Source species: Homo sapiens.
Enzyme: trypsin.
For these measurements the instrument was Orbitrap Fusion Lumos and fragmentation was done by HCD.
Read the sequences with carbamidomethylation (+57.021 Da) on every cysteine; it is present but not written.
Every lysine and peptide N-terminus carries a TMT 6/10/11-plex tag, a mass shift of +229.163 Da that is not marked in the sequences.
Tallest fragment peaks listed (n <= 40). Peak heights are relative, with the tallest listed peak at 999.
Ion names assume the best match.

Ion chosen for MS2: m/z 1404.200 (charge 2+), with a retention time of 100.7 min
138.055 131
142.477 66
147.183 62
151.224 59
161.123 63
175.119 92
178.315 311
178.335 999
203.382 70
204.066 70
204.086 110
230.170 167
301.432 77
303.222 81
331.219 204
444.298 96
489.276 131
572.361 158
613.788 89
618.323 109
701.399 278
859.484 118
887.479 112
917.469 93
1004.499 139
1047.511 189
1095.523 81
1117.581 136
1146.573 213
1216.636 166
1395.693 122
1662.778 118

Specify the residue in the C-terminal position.
Arginine [R].

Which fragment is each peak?
y1 +R = 175.119; y4 +QVS = 489.276; y5 +E = 618.323; y8 +GIE = 917.469; y9 +S = 1004.499; y10 +L = 1117.581; y11 +V = 1216.636; b1 +T = 331.219; b2 +L = 444.298; b3 +Q = 572.361; b4 +E = 701.399; b5 +W = 887.479; b6 +C = 1047.511; b7 +V = 1146.573; a1 = 303.222; a5 = 859.484; p-NH3^2 = 1395.693; cleaved tag = 230.170

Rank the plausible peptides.
TLQEWCVGCEVVLSGIEEQVSR (confidence 0.99)